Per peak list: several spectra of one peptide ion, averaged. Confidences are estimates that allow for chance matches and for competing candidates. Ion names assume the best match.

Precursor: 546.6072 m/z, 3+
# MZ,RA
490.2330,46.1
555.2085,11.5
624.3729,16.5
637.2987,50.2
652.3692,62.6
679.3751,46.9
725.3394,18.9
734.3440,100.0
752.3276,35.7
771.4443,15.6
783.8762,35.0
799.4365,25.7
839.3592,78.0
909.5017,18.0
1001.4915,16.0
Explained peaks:
  490.23 y3 +WER
  637.30 y4 +F
  752.33 y5 +D
  839.36 y6 +S
  734.34 y11++
  783.88 y12++ +V
  652.37 b6
  799.44 b7 +F
  1001.49 b9 +SD
  725.34 y11-H2O++
  624.37 a6
  771.44 a7
Proposed peptides:
- AVDRPLFSDFWER (confidence 99%)
Mods: none
Theoretical neutral mass: 1636.7998 Da
Backbone bonds with an ion: 7 of 12

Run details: In terms of species, the sample is from Zea mays. MS/MS fragmentation: CID.